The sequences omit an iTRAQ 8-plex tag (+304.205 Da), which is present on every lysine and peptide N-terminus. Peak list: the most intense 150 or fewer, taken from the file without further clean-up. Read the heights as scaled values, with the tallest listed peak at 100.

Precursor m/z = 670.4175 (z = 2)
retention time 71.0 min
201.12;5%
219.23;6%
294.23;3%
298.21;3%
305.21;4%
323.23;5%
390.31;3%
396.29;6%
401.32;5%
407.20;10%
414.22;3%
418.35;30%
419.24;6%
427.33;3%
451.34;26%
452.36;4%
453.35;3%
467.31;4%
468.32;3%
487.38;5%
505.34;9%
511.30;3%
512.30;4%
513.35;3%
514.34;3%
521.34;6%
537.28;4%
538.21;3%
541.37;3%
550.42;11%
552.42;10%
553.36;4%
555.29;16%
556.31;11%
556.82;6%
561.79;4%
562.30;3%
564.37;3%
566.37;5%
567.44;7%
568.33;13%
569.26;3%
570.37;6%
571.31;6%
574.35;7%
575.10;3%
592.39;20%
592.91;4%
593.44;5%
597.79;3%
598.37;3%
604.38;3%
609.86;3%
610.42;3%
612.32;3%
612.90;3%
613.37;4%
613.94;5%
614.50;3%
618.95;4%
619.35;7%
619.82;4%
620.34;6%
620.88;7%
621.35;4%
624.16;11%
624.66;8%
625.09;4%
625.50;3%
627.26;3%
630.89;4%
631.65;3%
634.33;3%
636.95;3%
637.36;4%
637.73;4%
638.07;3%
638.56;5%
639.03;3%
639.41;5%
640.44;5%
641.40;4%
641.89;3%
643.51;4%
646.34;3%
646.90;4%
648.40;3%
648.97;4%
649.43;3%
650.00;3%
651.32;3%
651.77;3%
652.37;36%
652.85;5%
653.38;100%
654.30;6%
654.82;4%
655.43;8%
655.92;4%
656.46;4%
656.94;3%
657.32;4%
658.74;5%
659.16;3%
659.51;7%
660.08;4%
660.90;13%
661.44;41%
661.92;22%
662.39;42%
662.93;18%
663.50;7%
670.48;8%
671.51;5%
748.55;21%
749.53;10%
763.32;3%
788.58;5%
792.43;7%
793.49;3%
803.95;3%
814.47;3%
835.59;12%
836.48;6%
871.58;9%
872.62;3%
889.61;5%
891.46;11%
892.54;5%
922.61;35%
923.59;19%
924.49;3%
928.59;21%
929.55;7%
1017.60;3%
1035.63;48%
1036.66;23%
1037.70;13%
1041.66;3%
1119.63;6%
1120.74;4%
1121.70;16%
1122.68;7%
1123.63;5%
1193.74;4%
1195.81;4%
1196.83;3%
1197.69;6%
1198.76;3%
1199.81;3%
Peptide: LSSPVTK (high, 95%)
PTMs: only the fixed ones; Formula: C46[13C]14H106N14[15N]2O17; Monoisotopic mass: 1338.8332 Da; Matched intensity: 28%; Bond coverage: 5 of 6; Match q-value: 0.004; Peptide ends: one end was not made by the enzyme; Order taken from the database: P4-V5
Peak assignments:
| m/z | ion |
|---|---|
| 390.31 | a1 |
| 418.35 | b1 |
| 419.24 | b1 M+1 |
| 451.34 | y1 |
| 452.36 | y1 M+1 |
| 487.38 | b2-H2O |
| 505.34 | b2 |
| 552.42 | y2 |
| 553.36 | y2 M+1 |
| 564.37 | a3 |
| 574.35 | b3-H2O |
| 592.39 | b3 |
| 661.44 | prec-H2O 2+ |
| 662.39 | prec-NH3 2+ |
| 748.55 | y4 |
| 749.53 | y4 M+1 |
| 788.58 | b5 |
| 835.59 | y5 |
| 836.48 | y5 M+1 |
| 871.58 | b6-H2O |
| 872.62 | b6-H2O M+1 |
| 889.61 | b6 |
| 922.61 | y6 |
| 923.59 | y6 M+1 |

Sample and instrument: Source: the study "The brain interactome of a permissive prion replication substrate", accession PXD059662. The biological source of the sample is Mus musculus. The sample: material: brain; treatment: in vivo formaldehyde crosslinking (transcardiac perfusion); extract: anti-PrP immunoprecipitation eluate (HuM-D18 Fab), tryptic peptides. Proteins were digested with trypsin. Instrument and fragmentation method: Orbitrap Fusion, CID. Low-resolution MS/MS; allow 0.5 m/z on fragment masses.